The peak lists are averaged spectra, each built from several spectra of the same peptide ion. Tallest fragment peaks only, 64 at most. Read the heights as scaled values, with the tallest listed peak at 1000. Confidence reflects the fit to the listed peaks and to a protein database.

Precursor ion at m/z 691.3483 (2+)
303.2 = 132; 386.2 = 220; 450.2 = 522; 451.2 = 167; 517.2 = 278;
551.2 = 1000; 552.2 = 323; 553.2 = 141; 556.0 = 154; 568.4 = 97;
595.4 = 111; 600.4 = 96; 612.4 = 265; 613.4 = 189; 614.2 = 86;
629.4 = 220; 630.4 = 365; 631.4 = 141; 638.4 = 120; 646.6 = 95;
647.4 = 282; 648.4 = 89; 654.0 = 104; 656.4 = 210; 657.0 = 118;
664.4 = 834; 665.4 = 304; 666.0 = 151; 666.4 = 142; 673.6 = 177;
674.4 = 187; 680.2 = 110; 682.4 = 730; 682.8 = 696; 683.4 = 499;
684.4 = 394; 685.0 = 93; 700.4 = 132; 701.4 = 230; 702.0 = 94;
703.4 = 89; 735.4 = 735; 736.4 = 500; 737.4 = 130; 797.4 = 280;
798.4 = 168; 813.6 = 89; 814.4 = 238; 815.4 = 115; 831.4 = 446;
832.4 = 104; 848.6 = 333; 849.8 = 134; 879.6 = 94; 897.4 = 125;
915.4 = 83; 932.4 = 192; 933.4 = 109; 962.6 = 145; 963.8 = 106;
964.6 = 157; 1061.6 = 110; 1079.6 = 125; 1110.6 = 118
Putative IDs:
#1 SANFNLALTM[+15.9949]QR, probability 0.99
PTMs: oxidation on M10
Elemental formula: C58H96N18O19S
Calculated monoisotopic mass: 1380.6820 Da
Backbone bonds with an ion: 8 of 11
What each peak is:
303.2 y2
450.2 y3
551.2 y4
664.4 y5
735.4 y6
848.6 y7
962.6 y8
612.4 y10^2+
647.4 b6
831.4 b8
932.4 b9
1079.6 b10
517.2 b5-NH3
629.4 b6-H2O
700.4 b7-H2O
701.4 b7-NH3
814.4 b8-NH3
915.4 b9-NH3
1061.6 b10-H2O
682.4 precursor-H2O^2+
451.2 y3 M+1
552.2 y4 M+1
648.4 b6 M+1
665.4 y5 M+1
815.4 b8-NH3 M+1
832.4 b8 M+1
933.4 b9 M+1

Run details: Organism of origin: Danio rerio. Frag. method: CID. Fragment m/z values are accurate only to about 0.5.